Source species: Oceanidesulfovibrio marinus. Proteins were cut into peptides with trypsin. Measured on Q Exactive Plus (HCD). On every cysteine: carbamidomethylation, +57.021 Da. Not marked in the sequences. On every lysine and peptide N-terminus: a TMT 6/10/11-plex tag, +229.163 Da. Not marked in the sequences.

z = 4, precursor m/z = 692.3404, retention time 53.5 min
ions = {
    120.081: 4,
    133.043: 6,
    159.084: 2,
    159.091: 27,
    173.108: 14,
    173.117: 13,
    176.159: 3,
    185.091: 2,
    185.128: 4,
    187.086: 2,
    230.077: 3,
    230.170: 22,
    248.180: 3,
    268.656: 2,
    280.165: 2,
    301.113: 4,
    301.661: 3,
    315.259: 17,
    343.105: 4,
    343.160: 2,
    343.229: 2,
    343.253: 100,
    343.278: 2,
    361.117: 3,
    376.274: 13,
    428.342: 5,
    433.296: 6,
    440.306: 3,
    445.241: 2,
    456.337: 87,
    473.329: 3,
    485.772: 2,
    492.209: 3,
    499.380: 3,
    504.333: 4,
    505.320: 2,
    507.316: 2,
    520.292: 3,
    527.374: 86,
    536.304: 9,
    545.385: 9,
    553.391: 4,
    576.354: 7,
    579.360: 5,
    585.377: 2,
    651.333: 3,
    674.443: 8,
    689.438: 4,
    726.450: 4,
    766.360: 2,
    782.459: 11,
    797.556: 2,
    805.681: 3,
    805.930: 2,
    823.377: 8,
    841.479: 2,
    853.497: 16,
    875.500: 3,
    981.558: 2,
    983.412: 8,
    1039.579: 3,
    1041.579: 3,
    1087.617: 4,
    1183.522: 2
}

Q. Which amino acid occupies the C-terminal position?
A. Residue: lysine (K).

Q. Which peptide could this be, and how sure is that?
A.
* PIIGGDAWAGGDLMSLCGDDCK: 0.98

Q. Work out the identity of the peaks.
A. imm(C(cam)) at 133.043, imm(W) at 159.091, cleaved tag at 230.170, y2++ at 268.656, y1+ at 376.274, b2+ at 440.306, y6++ at 492.209, y2+ at 536.304, b3+ at 553.391, y3+ at 651.333, y4+ at 766.360, b6+ at 782.459, y5+ at 823.377, b7+ at 853.497, y6+ at 983.412, b8+ at 1039.579, y8+ at 1183.522

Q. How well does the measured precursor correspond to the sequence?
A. The error is +3.5 ppm, given a calculated m/z of 692.3380.

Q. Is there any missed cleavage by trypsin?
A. No missed cleavages.